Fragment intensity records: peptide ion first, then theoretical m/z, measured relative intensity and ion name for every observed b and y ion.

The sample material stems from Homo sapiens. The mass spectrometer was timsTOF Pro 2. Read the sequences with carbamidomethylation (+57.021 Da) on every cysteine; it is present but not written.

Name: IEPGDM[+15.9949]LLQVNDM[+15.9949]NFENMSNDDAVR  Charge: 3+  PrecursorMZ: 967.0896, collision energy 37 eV
575.278 0.72 = y5
689.321 0.78 = y6
776.353 0.66 = y7
885.439 0.45 = b8
907.394 0.49 = y8
1007.915 1.00 = y17++
1013.497 0.59 = b9
1021.437 0.59 = y9
1112.566 0.32 = b10
1150.479 0.55 = y10
1226.609 0.45 = b11

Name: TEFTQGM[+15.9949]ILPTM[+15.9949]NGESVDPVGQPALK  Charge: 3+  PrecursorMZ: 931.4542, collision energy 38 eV
428.287 0.66 = y4
479.214 1.00 = b4
809.488 0.32 = y8
924.413 0.52 = b8
1037.497 0.70 = b9
1134.550 0.44 = b10

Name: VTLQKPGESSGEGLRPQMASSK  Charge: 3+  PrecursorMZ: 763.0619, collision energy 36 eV
442.266 0.86 = b4
570.361 0.52 = b5
630.822 0.71 = y12++
667.414 0.58 = b6
724.435 0.48 = b7
748.366 0.91 = y7
770.410 0.62 = b15++
782.375 0.33 = y15++
859.412 0.84 = y17++
882.966 0.82 = b17++
923.460 1.00 = y18++
948.486 0.65 = b18++
987.489 0.96 = y19++
1027.520 0.84 = b20++
1074.572 0.14 = y10
1347.669 0.36 = y13

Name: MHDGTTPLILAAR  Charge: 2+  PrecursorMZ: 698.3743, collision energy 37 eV
269.107 0.36 = b2
317.193 0.26 = y3
384.134 0.54 = b3
430.277 0.24 = y4
441.155 0.40 = b4
542.203 0.36 = b5
643.250 0.36 = b6
753.498 0.68 = y7
854.546 0.26 = y8
955.594 0.26 = y9
966.471 0.35 = b9
1012.615 1.00 = y10
1127.642 0.38 = y11
1150.593 0.11 = b11
1264.701 0.31 = y12

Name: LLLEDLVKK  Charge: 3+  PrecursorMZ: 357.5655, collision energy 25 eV
275.208 0.35 = y2
422.761 0.93 = y7++
602.387 0.71 = y5
731.430 1.00 = y6
844.514 0.58 = y7

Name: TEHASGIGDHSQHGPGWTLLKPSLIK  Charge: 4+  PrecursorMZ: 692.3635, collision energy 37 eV
368.156 0.81 = b3
456.318 0.85 = y8++
557.366 0.66 = y5
583.247 0.72 = b6
679.298 0.80 = b13++
685.461 0.49 = y6
696.331 0.79 = b7
753.353 0.49 = b8
773.959 0.79 = y14++
784.845 0.75 = b16++
798.545 0.88 = y7
868.380 1.00 = b9
911.629 0.35 = y8
1005.438 0.47 = b10
1007.547 0.62 = y18++
1041.493 0.85 = b20++